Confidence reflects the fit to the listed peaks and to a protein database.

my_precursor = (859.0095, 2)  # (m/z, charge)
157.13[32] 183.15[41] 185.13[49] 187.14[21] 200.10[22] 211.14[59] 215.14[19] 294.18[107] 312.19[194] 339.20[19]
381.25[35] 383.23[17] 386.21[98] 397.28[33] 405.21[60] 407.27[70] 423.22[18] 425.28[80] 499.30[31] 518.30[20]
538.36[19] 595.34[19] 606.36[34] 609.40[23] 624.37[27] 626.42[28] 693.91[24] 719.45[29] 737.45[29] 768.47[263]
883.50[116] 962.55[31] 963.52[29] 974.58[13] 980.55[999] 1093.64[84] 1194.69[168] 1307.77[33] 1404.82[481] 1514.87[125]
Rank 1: LAQPLTLPN(deam)GLVLPNR [99%]
Chemical formula: C78H133N21O22 | Calculated monoisotopic mass: 1715.9934 Da | Mass error: +6.4 ppm | Bond coverage: 10 of 15 | Protein's organism: Sordaria macrospora | Neutral mass: 1716.004 Da | Order not shown by the fragments: L1-A2, G10-V12, P14-R16
Peaks accounted for: 157.13 = a2; 183.15 = int PL-CO; 185.13 = b2; 187.14 = int LT-CO; 200.10 = int AQ; 211.14 = int PL; 215.14 = int LT; 339.20 = int QPL; 386.21 = y3; 425.28 = int PLTL; 499.30 = y4; 595.34 = int PN(deam)GLVL; 606.36 = b6-H2O; 624.37 = b6; 693.91 = y13-H2O(2+); 719.45 = b7-H2O; 737.45 = b7; 768.47 = y7; 883.50 = y8; 963.52 = y9-NH3; 980.55 = y9; 1093.64 = y10; 1194.69 = y11; 1307.77 = y12; 1404.82 = y13; 1514.87 = y14-H2O

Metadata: Material from Sordaria macrospora was analysed. Experimental condition: material: mycelium; medium: biomalt maize medium (BMM), liquid; time: 3 days growth; extract: anti-TagRFP-T pulldown, in-gel tryptic digest. Protein cleavage by trypsin. The mass spectrometer was Q Exactive HF. Multiply charged fragments may be listed at their singly charged m/z, since the data were charge-deconvoluted.